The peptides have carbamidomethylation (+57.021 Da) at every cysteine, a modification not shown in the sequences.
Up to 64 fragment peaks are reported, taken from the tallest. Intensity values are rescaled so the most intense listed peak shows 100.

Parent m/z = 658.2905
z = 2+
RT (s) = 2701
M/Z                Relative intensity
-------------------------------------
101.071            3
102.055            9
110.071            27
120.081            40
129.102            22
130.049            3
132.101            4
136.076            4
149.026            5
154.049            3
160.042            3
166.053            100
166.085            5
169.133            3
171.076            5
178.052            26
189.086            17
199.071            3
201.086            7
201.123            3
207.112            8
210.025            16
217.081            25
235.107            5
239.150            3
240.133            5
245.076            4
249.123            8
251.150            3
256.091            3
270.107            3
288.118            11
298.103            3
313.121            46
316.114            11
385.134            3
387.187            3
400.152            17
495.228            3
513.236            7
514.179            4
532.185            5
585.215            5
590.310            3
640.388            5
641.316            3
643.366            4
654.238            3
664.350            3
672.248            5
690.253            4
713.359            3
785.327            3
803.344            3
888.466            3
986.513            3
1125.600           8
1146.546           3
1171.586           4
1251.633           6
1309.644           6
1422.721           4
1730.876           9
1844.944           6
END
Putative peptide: SEAEDASLLSFM[+15.9949]
Estimated probability: 99%
Modifications: oxidation on M12
Monoisotopic mass: 1314.5649 Da
Mass error: +1.1 ppm
Share of listed intensity explained: 62%
Backbone bonds with an ion: 8 of 11
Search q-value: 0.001
Species: Homo sapiens
Neutral mass: 1314.566 Da
Order taken from the database: S1-E2, E4-D5, A6-S7
Peak labels: 166.053 y1, 313.121 y2, 400.152 y3, 513.236 y4, 217.081 b2, 288.118 b3, 532.185 b5, 690.253 b7, 803.344 b8, 249.123 y2-64, 495.228 y4-18, 199.071 b2-18, 270.107 b3-18, 514.179 b5-18, 585.215 b6-18, 672.248 b7-18, 785.327 b8-18, 189.086 a2, 201.086 int(EA), 201.123 int(SL), 207.112 int(SF-28), 235.107 int(SF), 245.076 int(ED), 298.103 int(AED-18), 316.114 int(AED), 387.187 int(DASL), 102.055 imm E, 120.081 imm F

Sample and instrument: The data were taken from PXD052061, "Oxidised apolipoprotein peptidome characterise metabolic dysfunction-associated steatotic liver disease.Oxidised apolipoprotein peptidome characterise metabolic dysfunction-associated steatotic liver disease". Taxon: Homo sapiens. Sample details: material: serum. A protease was not used on the sample before the peptides were measured. Mass spectrometer used: Q Exactive.